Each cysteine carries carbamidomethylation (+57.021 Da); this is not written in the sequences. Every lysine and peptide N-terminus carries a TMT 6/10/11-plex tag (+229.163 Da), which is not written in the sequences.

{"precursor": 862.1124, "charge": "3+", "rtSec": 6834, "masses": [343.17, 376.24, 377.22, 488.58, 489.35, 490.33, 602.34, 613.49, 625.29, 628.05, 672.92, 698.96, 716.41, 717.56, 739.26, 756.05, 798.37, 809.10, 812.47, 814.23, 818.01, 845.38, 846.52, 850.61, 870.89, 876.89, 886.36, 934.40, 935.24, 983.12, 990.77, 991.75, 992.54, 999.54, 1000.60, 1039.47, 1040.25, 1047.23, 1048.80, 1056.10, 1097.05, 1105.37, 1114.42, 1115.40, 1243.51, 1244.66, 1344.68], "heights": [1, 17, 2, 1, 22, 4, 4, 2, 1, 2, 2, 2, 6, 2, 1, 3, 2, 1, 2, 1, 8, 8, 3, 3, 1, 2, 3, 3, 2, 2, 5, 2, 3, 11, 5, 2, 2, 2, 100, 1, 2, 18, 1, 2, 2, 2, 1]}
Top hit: LGPQNFIDETS(+79.97)DIENLLK
Posterior probability: 0.95
Other contenders: -
Formula: C106[13C]8H185N24[15N]2O39P
Share of listed intensity explained: 73%
Bond coverage: 6 of 17
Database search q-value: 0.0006
Protein: Ribosome biogenesis protein BMS1 homolog (BMS1, Q14692)
Residues: 629-646
Taxon: Homo sapiens
Observed mass: 2583.315 Da
Order not shown by the fragments: L1-F6, I7-I13
What each peak is:
m/z 376.24: y1
m/z 377.22: y1 13C
m/z 489.35: y2
m/z 490.33: y2 13C
m/z 602.34: y3
m/z 716.41: y4
m/z 717.56: y4 13C
m/z 845.38: y5
m/z 846.52: y5 13C
m/z 886.36: b6
m/z 999.54: b7 or b16-98^2
m/z 1048.80: b16^2
m/z 1105.37: b17^2

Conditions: The specimen is from Homo sapiens. Experimental condition: strain: HEK293T; material: cells; extract: phosphopeptide enrichment (Fe-NTA); fraction: 6. Protein digestion was performed with trypsin. Measured on Orbitrap Fusion Lumos (CID). The fragment scans are low resolution (about ±0.5 m/z).